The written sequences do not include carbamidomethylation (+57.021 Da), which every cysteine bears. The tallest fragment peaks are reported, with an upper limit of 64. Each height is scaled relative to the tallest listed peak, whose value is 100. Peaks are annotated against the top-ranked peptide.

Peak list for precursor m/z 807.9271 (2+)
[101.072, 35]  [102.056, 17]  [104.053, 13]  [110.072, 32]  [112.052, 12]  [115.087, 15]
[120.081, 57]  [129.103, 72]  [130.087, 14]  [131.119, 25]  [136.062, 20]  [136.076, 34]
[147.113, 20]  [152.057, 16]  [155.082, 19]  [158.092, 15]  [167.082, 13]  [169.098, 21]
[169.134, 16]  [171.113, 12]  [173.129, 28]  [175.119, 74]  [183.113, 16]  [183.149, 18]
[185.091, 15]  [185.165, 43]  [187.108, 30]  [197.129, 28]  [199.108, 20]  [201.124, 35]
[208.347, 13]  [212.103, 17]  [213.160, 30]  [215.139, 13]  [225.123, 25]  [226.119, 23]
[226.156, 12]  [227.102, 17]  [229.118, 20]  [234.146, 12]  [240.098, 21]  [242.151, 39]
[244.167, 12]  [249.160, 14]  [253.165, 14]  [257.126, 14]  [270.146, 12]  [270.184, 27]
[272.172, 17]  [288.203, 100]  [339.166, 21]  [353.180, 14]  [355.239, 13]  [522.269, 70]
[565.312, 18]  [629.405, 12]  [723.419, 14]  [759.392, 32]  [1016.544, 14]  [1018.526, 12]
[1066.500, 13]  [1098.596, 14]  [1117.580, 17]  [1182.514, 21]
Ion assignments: y1 = 175.119 | y2 = 288.203 | y5 = 629.405 | y9 = 1016.544 | y10 = 1117.580 | b2 = 242.151 | y1-NH3 = 158.092 | b2-NH3 = 225.123 | b3-NH3 = 353.180 | Imm-Q = 101.072
Peptide matches:
1. LQQQTSNADIIDIR	0.90
Bonds covered: 6 of 13
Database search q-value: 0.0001
Precursor neutral mass: 1613.840 Da
Order not shown by the fragments: L1-Q2, S6-D9, I10-D12

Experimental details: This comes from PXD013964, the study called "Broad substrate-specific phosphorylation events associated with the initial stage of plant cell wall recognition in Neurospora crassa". Sample from Neurospora crassa. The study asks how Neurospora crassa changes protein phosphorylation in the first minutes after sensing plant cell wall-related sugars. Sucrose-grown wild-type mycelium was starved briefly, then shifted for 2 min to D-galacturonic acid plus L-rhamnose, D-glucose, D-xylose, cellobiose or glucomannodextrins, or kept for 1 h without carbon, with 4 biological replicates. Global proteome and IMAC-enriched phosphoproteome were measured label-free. Proteolytic enzyme: trypsin. Acquired on Q Exactive.